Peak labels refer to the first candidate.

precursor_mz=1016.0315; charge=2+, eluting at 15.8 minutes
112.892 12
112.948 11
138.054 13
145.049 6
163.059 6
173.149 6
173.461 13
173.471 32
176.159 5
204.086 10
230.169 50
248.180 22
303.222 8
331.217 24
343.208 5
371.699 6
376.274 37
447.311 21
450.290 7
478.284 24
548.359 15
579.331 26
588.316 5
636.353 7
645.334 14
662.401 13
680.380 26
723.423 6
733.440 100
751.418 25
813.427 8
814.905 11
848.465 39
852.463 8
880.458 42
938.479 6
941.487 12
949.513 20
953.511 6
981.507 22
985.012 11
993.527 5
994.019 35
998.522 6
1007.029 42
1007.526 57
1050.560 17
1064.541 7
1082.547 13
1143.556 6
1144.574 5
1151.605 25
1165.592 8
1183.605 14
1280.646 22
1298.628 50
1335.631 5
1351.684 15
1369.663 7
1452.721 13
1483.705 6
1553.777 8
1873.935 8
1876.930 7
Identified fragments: 376.274 -> y1+ +K[TMT6plex], 447.311 -> y2+ +A, 548.359 -> y3+ +T, 662.401 -> y4+ +N, 733.440 -> y5+ +A, 848.465 -> y6+ +N[Deamidated], 949.513 -> y7+ +T, 1050.560 -> y8+ +T, 1151.605 -> y9+ +T, 1280.646 -> y10+ +E, 1351.684 -> y11+ +A, 1452.721 -> y12+ +T, 1553.777 -> y13+ +T, 331.217 -> b1+ +[TMT6plex]-T, 478.284 -> b2+ +F, 579.331 -> b3+ +T, 680.380 -> b4+ +T, 751.418 -> b5+ +A, 880.458 -> b6+ +E, 981.507 -> b7+ +T, 1082.547 -> b8+ +T, 1183.605 -> b9+ +T, 1298.628 -> b10+ +N[Deamidated], 1369.663 -> b11+ +A, 1483.705 -> b12+ +N, 1064.541 -> b8-H2O+, 1165.592 -> b9-H2O+, 303.222 -> a1+, 450.290 -> a2+, 723.423 -> a5+, 852.463 -> a6+, 953.511 -> a7+, 1007.029 -> prec-H2O++, 1007.526 -> prec-NH3++, 230.169 -> whole tag
Match: [TMT6plex]-TFTTAETTTN[Deamidated]ANTAK[TMT6plex]
ID confidence: almost certain
Precursor error: -4.4 ppm
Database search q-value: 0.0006
Protein match: Glucose-6-phosphate isomerase (CTHT_0035120, G0S6P5)
Organism: Chaetomium thermophilum
Precursor neutral mass: 2030.048 Da
Order taken from the database: none

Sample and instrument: Species of origin: Thermochaetoides thermophila. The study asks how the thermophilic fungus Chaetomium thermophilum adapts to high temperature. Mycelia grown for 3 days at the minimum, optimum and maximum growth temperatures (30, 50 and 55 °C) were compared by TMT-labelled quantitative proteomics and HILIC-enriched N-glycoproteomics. Conditions of this sample: strain: CGMCC 3.17990; material: mycelium; medium: CCM medium; time: 3 days growth; temperature: 30, 50 and 55 °C mixed in one TMT set; fraction: 12. The proteins had been digested by trypsin. The fragmentation method was HCD, and the measurements were made on Q Exactive Plus.